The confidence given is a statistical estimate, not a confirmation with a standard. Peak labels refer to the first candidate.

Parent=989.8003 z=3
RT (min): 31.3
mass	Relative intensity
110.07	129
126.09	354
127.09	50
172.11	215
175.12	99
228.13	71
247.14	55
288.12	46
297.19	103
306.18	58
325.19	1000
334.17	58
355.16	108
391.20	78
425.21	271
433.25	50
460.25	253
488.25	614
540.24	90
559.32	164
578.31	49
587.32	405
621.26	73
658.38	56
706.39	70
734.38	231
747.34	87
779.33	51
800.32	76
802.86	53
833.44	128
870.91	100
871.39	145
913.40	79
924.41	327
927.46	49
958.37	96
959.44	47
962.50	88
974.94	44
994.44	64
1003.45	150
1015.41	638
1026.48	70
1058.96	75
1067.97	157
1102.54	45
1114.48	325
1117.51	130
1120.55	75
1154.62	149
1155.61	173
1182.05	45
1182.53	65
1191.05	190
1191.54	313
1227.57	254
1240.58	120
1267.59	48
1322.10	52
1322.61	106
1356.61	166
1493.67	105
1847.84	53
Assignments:
175.12	y1 +R
425.21	y3 +SY
540.24	y4 +D
800.32	y6 +ME
1015.41	y9 +GSA
1114.48	y10 +V
1227.57	y11 +L
1356.61	y12 +E
1493.67	y13 +H
747.34	y13^2+
1847.84	y16 +PEQ
924.41	y16^2+
974.94	y17^2+ +T
1003.45	y18^2+ +G
1067.97	y19^2+ +E
1117.51	y20^2+ +V
1191.05	y21^2+ +F
1240.58	y22^2+ +V
1322.10	y23^2+ +Y
325.19	b3 +PGK[Acetyl]
488.25	b4 +Y
587.32	b5 +V
734.38	b6 +F
962.50	b8 +VE
870.91	b15^2+
927.46	b16^2+ +L
802.86	y14-NH3^2+
994.44	y18-H2O^2+
1058.96	y19-H2O^2+
1182.53	y21-NH3^2+
1102.54	b10-H2O
127.09	a2
297.19	a3
460.25	a4
559.32	a5
706.39	a6
228.13	GK[Acetyl] internal
247.14	VF internal
288.12	EGT internal
306.18	K[Acetyl]Y-CO internal
334.17	K[Acetyl]Y internal
355.16	PEQ internal
391.20	GK[Acetyl]Y internal
621.26	PEQHE internal
110.07	imm. H
126.09	imm. K(ac)-NH3
Assignment: PGK[Acetyl]YVFVEGTPEQHELVGSAMEDSYR 0.99
PTMs: acetylation on K3
Monoisotopic mass: 2966.3756 Da
Precursor error: +1.2 ppm
Explained intensity: 80%
Protein match: Flavin-dependent thymidylate synthase (thyX, O86840)
Protein positions: 128-153
Species: Streptomyces coelicolor
Observed mass: 2966.379 Da

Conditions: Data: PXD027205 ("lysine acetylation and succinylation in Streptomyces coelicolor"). Species: Streptomyces coelicolor. Sample details: strain: M145; material: mycelium cells; medium: TSB with 50 mM glucose; time: log phase, 2 days. Proteins were cut into peptides with trypsin. The peptide ions were fragmented by HCD; the mass spectrometer was Q Exactive HF-X.